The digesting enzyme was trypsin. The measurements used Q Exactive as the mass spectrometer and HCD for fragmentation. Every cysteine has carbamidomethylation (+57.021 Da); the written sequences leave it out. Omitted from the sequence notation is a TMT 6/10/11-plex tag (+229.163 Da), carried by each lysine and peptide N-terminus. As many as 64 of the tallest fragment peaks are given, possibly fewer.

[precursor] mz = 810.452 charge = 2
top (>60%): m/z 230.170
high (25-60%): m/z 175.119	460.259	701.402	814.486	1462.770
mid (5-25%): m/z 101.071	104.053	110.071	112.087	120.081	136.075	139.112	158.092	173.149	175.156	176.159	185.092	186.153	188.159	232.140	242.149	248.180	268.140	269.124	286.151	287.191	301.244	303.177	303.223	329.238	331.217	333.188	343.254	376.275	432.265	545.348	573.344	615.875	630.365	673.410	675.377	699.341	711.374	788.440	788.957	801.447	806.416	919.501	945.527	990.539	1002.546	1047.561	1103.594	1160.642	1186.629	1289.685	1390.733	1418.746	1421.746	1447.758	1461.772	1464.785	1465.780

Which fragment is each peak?
175.12 is y1 +R, 303.18 is y2 +Q, 675.38 is y6, 806.42 is y7 +M, 919.50 is y8 +L, 990.54 is y9 +A, 1047.56 is y10 +G, 1160.64 is y11 +L, 1289.69 is y12 +E, 331.22 is b1 +T, 460.26 is b2 +E, 573.34 is b3 +L, 630.37 is b4 +G, 701.40 is b5 +A, 814.49 is b6 +L, 945.53 is b7 +M, 1002.55 is b8 +G, 1103.59 is b9 +T, 158.09 is y1-NH3, 286.15 is y2-NH3, 1186.63 is b10-H2O, 303.22 is a1, 432.27 is a2, 545.35 is a3, 673.41 is a5, 801.45 is precursor-H2O++, 242.15 is internal LQ, 101.07 is imm Q, 104.05 is imm M, 112.09 is imm R-NH3, 230.17 is intact tag

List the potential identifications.
TELGALMGTTLQR (99%)

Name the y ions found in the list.
y1, y2, y6, y7, y8, y9, y10, y11 and y12.

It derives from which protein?
Ubiquitin carboxyl-terminal hydrolase 4 (Usp4, P35123), residues 18 to 30.

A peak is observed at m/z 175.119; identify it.
You are looking at y1 at m/z 175.119, which corresponds to the last residue (R), charge 1+.